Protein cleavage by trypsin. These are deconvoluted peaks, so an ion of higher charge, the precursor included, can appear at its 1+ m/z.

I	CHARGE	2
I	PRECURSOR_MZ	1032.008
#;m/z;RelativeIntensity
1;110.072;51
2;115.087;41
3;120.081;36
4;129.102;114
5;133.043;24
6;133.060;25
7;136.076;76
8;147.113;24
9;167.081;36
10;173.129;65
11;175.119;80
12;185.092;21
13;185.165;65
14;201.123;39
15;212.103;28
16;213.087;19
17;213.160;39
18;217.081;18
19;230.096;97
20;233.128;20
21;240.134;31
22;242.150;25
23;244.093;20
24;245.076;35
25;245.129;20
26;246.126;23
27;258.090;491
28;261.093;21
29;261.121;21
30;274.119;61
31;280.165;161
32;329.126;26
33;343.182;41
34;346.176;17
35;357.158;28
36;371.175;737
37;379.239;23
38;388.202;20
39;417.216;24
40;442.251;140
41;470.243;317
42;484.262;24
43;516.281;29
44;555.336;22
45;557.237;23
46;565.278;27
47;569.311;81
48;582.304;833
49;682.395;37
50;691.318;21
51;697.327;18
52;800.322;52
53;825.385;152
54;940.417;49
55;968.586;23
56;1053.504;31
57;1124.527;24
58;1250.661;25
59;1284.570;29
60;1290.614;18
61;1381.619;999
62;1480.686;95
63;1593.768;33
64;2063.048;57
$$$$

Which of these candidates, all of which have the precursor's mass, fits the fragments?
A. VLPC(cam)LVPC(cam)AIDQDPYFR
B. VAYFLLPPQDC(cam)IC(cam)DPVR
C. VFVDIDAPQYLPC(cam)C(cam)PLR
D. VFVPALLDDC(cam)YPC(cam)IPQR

Choice A, VLPC(cam)LVPC(cam)AIDQDPYFR. b and y ion matches: 15 for A, 1 for B, 1 for C and 1 for D.

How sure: confident, 99%
Annotation: 120.08 [Imm-F], 133.04 [Imm-C(cam)], 136.08 [Imm-Y], 175.12 [y1], 185.09 [int. DP-CO], 185.17 [a2], 213.09 [int. DP], 213.16 [b2], 230.10 [int. PC(cam)-CO], 233.13 [int. PY-CO], 244.09 [int. DQ], 258.09 [int. PC(cam)], 261.12 [int. PY], 329.13 [int. PC(cam)A], 357.16 [int. VPC(cam)], 371.18 [int. LPC(cam)], 442.25 [a4], 470.24 [b4], 484.26 [int. LPC(cam)L], 557.24 [int. PC(cam)AID], 565.28 [y4-NH3], 582.30 [y4], 682.40 [b6], 691.32 [y11++], 697.33 [y5], 825.39 [y6], 940.42 [y7], 1053.50 [y8], 1124.53 [y9], 1284.57 [y10], 1381.62 [y11], 1480.69 [y12], 1593.77 [y13]